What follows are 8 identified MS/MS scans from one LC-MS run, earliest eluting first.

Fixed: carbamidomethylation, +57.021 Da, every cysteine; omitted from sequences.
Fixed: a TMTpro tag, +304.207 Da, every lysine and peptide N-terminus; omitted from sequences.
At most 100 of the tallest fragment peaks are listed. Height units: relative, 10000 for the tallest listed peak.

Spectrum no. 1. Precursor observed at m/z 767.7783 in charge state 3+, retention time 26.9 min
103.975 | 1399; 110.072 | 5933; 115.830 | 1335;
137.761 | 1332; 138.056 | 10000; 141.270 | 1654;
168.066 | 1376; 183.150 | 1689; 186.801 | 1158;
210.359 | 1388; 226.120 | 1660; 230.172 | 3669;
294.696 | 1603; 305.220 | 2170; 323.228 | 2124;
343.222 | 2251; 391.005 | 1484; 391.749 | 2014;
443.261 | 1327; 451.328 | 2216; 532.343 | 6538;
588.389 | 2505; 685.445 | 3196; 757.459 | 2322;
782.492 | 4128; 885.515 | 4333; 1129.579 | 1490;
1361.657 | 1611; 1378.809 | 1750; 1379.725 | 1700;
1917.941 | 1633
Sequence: VQPQQPLAQPQPPHK
Confidence: 90%
Annotated peaks: 110.072 is H immonium, 226.120 is internal-QP, 294.696 is y2++, 305.220 is whole tag, 343.222 is y3++, 391.749 is y4++, 451.328 is y1+, 532.343 is b2+, 588.389 is y2+, 685.445 is y3+, 757.459 is b4+, 782.492 is y4+, 885.515 is b5+

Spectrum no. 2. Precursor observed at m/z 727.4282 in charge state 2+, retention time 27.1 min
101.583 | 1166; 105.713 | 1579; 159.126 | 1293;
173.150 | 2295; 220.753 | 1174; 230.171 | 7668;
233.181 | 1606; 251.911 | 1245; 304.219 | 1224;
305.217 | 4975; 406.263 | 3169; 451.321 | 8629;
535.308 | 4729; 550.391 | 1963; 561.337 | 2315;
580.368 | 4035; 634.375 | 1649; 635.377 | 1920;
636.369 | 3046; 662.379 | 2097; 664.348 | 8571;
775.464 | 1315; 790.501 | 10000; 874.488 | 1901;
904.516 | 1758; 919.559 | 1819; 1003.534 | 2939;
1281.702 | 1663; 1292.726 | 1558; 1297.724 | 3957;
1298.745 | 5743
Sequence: TEEPIEK
Confidence: 99%
Annotated peaks: 305.217 is whole tag, 406.263 is b1+, 451.321 is y1+, 535.308 is b2+, 580.368 is y2+, 664.348 is b3+, 790.501 is y4+, 874.488 is b5+, 919.559 is y5+, 1003.534 is b6+

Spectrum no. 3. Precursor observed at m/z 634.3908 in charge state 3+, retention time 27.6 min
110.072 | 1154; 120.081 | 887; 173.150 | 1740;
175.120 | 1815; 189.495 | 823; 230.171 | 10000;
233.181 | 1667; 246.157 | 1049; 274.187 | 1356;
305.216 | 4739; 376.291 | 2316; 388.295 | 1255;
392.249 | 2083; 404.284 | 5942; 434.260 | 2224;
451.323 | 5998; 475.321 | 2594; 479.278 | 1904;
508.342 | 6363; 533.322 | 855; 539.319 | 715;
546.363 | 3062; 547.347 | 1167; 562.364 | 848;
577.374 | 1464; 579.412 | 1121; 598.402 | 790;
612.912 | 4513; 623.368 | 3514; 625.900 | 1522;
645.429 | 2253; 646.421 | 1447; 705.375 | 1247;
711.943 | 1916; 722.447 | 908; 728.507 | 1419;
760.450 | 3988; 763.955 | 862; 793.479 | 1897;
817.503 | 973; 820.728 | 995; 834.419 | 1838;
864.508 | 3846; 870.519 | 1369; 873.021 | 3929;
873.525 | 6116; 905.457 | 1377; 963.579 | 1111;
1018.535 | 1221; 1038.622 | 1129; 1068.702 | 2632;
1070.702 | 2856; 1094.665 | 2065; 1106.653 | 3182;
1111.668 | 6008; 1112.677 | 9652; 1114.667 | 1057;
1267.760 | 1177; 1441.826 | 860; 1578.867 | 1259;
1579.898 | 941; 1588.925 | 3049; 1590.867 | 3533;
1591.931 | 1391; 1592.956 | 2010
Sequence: SSPEEALKK
Confidence: 90%
Annotated peaks: 305.216 is whole tag, 392.249 is b1+, 451.323 is y1+, 479.278 is b2+, 705.375 is b4+, 711.943 is y7++, 834.419 is b5+, 905.457 is b6+, 1018.535 is b7+

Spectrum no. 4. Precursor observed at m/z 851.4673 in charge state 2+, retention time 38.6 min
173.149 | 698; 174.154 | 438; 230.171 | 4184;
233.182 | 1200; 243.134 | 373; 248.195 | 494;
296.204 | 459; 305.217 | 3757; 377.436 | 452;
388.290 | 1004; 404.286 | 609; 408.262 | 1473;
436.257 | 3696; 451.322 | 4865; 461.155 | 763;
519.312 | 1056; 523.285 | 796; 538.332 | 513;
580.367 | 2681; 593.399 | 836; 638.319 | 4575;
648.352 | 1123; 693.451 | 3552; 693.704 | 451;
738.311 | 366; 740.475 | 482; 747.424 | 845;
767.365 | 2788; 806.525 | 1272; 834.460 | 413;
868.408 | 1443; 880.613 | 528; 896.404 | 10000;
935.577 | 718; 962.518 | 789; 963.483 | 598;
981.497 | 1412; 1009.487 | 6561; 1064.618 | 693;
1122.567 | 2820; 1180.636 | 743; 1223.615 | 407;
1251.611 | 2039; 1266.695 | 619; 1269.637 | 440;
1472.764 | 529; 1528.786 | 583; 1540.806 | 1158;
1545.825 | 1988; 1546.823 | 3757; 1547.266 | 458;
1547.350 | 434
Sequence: MSDEEILEK
Confidence: 99%
Annotated peaks: 243.134 is internal-EI, 305.217 is whole tag, 408.262 is a1+, 436.257 is b1+, 451.322 is y1+, 461.155 is internal-SDEE, 523.285 is b2+, 580.367 is y2+, 638.319 is b3+, 693.451 is y3+, 767.365 is b4+, 806.525 is y4+, 868.408 is a5+, 896.404 is b5+, 935.577 is y5+, 981.497 is a6+, 1009.487 is b6+, 1064.618 is y6+, 1122.567 is b7+, 1223.615 is a8+, 1251.611 is b8+, 1266.695 is y8+

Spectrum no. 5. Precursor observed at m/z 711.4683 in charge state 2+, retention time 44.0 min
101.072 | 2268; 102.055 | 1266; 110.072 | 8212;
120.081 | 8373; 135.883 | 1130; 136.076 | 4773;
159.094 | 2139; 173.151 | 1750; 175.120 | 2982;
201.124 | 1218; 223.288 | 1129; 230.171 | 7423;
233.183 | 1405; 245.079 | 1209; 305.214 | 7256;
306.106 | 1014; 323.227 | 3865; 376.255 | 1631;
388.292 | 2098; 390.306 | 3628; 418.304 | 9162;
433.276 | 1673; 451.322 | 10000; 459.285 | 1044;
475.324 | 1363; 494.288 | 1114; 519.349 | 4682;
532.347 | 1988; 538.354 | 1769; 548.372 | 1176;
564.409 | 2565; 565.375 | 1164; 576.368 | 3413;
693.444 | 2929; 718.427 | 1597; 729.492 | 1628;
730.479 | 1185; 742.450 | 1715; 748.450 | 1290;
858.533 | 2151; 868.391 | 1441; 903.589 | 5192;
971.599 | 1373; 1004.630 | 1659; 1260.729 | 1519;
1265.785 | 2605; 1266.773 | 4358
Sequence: LTPLELK
Confidence: 95%
Annotated peaks: 102.055 is E immonium, 305.214 is whole tag, 390.306 is a1+, 418.304 is b1+, 451.322 is y1+, 519.349 is b2+, 564.409 is y2+, 693.444 is y3+, 729.492 is b4+, 858.533 is b5+, 903.589 is y5+, 971.599 is b6+, 1004.630 is y6+

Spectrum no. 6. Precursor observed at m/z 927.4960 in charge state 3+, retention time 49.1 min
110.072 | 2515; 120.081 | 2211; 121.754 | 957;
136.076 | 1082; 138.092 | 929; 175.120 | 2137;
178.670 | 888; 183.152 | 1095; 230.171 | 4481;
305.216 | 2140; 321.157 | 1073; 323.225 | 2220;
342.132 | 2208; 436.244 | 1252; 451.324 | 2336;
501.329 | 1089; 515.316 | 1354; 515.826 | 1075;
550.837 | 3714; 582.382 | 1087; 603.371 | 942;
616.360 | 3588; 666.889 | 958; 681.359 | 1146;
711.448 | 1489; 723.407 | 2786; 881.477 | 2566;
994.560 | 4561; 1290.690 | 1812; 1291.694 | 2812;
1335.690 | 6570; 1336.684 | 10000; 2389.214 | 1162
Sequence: KEYAMVDPEDISITELYR
Confidence: 90%
Annotated peaks: 136.076 is Y immonium, 175.120 is y1+, 305.216 is whole tag, 321.157 is y2-NH3+, 342.132 is internal-DPE, 515.316 is b3++, 550.837 is b4++, 616.360 is b5++, 681.359 is y5+, 723.407 is b7++, 881.477 is y7+, 994.560 is y8+, 1335.690 is y11+, 1336.684 is y11+ 13C

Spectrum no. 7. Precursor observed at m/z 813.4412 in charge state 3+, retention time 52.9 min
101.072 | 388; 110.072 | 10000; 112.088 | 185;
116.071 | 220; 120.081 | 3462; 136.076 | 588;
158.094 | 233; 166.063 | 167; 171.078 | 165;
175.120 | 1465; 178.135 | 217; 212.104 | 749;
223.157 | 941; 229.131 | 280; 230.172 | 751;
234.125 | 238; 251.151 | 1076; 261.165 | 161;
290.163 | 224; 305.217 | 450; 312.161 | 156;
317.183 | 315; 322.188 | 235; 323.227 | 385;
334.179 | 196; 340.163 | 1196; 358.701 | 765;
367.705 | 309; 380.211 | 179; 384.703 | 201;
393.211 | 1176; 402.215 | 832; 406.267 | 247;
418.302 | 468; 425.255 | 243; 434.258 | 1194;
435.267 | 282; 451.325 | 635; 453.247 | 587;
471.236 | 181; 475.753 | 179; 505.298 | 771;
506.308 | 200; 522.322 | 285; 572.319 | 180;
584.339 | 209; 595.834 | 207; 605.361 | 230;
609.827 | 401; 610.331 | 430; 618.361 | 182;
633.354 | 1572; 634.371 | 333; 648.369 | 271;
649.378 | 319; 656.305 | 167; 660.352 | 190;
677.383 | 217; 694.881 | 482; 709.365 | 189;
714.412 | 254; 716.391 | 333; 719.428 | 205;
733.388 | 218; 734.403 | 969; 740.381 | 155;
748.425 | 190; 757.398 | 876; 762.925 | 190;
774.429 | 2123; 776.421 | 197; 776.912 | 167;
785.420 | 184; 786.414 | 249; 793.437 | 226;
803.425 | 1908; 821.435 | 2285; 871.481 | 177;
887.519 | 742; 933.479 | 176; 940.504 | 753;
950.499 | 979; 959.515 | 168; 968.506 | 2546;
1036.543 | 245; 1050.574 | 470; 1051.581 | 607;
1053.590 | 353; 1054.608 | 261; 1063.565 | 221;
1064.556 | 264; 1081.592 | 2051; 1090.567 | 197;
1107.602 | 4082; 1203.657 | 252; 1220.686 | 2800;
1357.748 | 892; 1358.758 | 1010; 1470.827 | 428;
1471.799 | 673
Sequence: EAQTSFLHLGYLPNQLFR
Confidence: 90%
Annotated peaks: 101.072 is Q immonium, 110.072 is H immonium, 112.088 is R-NH3 immonium, 120.081 is F immonium, 136.076 is Y immonium, 158.094 is y1-NH3+, 175.120 is y1+, 212.104 is internal-PN, 223.157 is internal-LH-CO, 251.151 is internal-LH, 305.217 is whole tag, 322.188 is y2+, 334.179 is internal-LGY, 340.163 is internal-PNQ, 406.267 is a1+, 434.258 is b1+, 435.267 is y3+, 453.247 is internal-LPNQ, 471.236 is internal-HLGY, 505.298 is b2+, 605.361 is a3+, 609.827 is b8++, 610.331 is b8++ 13C, 633.354 is b3+, 660.352 is y5-NH3+, 677.383 is y5+, 694.881 is b10++, 716.391 is b4-H2O+, 734.403 is b4+, 757.398 is y6-NH3+, 774.429 is y6+, 776.421 is b11++, 793.437 is a5+, 803.425 is b5-H2O+, 821.435 is b5+, 887.519 is y7+, 940.504 is a6+, 950.499 is b6-H2O+, 968.506 is b6+, 1050.574 is y8+, 1051.581 is y8+ 13C, 1053.590 is a7+, 1063.565 is b7-H2O+, 1064.556 is b7-NH3+, 1081.592 is b7+, 1090.567 is y9-NH3+, 1107.602 is y9+, 1203.657 is y10-NH3+, 1220.686 is y10+, 1357.748 is y11+, 1358.758 is y11+ 13C, 1470.827 is y12+

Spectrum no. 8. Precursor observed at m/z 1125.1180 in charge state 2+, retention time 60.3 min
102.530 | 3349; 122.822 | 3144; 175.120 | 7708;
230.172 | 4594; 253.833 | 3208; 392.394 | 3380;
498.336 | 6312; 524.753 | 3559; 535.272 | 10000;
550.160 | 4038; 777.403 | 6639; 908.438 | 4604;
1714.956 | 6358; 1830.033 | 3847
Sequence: DDLEMSAVITIMQPILR
Confidence: 90%
Annotated peaks: 175.120 is y1+, 498.336 is y4+, 535.272 is b2+, 777.403 is b4+, 908.438 is b5+, 1714.956 is y15+

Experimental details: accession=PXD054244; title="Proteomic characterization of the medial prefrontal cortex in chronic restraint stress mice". The sample analysed here came from Mus musculus. The sample: material: medial prefrontal cortex. Digestion of the proteins employed trypsin. The instrument used was Orbitrap Fusion Lumos.